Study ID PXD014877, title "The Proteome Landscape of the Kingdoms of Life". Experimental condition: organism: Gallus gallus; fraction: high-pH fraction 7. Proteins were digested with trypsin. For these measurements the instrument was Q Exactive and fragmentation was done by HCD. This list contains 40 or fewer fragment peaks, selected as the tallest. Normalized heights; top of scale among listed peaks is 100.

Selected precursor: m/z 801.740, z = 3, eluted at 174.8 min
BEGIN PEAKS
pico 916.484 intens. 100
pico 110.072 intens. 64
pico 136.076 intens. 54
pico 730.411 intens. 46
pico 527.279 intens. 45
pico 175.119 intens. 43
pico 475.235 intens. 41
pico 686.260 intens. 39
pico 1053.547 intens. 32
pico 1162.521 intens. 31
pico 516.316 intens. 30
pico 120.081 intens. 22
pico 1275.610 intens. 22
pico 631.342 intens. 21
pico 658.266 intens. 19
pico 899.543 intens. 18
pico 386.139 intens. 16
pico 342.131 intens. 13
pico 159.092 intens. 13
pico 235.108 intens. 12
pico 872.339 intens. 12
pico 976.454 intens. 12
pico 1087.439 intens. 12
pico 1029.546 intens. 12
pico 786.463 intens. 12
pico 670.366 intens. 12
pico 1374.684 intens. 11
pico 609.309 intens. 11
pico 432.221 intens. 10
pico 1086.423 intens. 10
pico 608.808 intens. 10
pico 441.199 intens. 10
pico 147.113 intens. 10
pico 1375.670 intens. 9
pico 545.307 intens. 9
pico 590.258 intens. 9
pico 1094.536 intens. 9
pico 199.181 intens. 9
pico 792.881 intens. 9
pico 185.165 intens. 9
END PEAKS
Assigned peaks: immonium H at 110.072, y1 at 147.113, y4 at 475.235, y5 at 590.258, b9 at 976.454, y9 at 1029.546, b11 at 1162.521, b12 at 1275.610, b13 at 1374.684
Possible sequences:
#1 C(+39.99)ALSHPDLVEGLVLINVDPC(+57.02)AK [35%]
#2 anything else [65%]
Neutral mass: 2402.198 Da